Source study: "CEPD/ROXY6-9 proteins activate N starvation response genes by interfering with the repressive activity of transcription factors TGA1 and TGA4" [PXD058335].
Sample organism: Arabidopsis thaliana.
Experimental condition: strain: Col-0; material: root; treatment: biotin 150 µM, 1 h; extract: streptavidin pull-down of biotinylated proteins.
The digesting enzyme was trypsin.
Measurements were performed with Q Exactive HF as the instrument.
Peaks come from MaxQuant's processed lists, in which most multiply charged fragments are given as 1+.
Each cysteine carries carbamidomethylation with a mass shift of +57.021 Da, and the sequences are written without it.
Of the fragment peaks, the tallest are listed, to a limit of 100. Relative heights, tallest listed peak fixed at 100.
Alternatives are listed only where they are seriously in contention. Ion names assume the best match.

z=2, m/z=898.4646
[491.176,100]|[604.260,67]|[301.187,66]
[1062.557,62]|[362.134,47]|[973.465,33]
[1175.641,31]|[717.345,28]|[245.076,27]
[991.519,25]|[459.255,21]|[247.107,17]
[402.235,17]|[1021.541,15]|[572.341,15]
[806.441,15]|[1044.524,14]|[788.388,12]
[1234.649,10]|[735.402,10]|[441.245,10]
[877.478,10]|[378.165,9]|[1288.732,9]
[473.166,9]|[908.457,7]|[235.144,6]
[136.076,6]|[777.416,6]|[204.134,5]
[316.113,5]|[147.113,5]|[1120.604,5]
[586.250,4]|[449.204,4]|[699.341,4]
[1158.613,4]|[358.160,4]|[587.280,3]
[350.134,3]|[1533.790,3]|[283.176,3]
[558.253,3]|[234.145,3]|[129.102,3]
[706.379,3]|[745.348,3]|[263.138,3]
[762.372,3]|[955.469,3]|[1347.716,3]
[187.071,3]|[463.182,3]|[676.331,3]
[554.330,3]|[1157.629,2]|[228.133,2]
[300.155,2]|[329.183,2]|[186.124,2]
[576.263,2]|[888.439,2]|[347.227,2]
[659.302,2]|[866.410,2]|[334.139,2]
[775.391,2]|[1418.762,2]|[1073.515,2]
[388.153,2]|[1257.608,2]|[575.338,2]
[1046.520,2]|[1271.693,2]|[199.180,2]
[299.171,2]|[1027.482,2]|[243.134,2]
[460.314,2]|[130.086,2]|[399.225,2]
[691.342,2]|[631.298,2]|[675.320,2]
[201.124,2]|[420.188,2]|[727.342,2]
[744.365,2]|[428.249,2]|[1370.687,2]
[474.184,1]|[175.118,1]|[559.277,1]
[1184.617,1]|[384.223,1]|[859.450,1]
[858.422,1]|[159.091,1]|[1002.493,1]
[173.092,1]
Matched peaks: 147.11 is y1; 234.15 is y2; 347.23 is y3; 460.31 is y4; 575.34 is y5; 706.38 is y6; 777.42 is y7; 908.46 is y8; 1021.54 is y9; 1120.60 is y10; 1234.65 is y11; 1347.72 is y12; 1418.76 is y13; 1533.79 is y14; 263.14 is b2; 378.17 is b3; 449.20 is b4; 676.33 is b6; 775.39 is b7; 129.10 is y1-H2O; 130.09 is y1-NH3; 659.30 is b6-NH3; 1002.49 is b9-NH3; 1073.52 is b10-NH3; 235.14 is a2; 136.08 is imm Y
Proposed peptide: VYDALNVLMAMDIISK [good]
PTMs: none
Calculated mass: 1794.9260 Da
Error: -6.3 ppm
Backbone bonds with an ion: 14 of 15
Precursor neutral mass: 1794.915 Da
Residues the ladder does not order: V1-Y2